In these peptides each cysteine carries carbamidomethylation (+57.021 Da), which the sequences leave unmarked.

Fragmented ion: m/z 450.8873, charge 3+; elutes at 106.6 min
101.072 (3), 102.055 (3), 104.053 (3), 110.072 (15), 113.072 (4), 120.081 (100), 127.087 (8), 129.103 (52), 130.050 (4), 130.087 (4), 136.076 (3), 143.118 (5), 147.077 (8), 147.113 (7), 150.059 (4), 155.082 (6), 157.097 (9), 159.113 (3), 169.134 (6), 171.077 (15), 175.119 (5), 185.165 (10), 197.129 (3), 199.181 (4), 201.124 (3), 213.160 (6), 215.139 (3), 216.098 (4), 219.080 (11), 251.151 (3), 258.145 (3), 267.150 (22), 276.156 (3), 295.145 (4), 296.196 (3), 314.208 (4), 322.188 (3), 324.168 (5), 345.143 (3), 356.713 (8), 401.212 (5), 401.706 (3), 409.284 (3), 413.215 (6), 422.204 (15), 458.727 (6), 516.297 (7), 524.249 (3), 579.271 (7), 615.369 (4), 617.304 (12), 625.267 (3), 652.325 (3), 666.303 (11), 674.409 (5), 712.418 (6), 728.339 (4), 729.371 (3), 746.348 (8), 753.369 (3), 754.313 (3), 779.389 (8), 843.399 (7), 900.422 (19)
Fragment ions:
147.113  y(1)
276.156  y(2)
413.215  y(3)
617.304  y(5)
746.348  y(6)
843.399  y(7)
422.204  y(7)^2+
900.422  y(8)
524.249  y(9)^2+
157.097  b(2)
130.087  y(1)-17
258.145  y(2)-18
728.339  y(6)-18
129.103  a(2)
127.087  int(GP-28)
155.082  int(GP)
267.150  int(FF-28)
295.145  int(FF)
102.055  imm. E
110.072  imm. H
120.081  imm. F
Match: GVFFGPEGFHEK (prob. 0.99)
Mods: none; Formula: C65H87N15O17; Calculated mass: 1349.6404 Da; Mass error: -0.3 ppm; Share of listed intensity explained: 59%; Bonds covered: 9 of 11; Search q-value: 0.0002; Protein: Paxillin (PXN, P49024); Location: 415-426; Organism: Gallus gallus; Specificity: one end was not made by the enzyme

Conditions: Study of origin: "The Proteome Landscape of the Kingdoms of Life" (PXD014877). Experimental condition: organism: Gallus gallus; fraction: high-pH fraction 7. The protein sample was treated with trypsin for digestion. Acquisition: HCD on Q Exactive.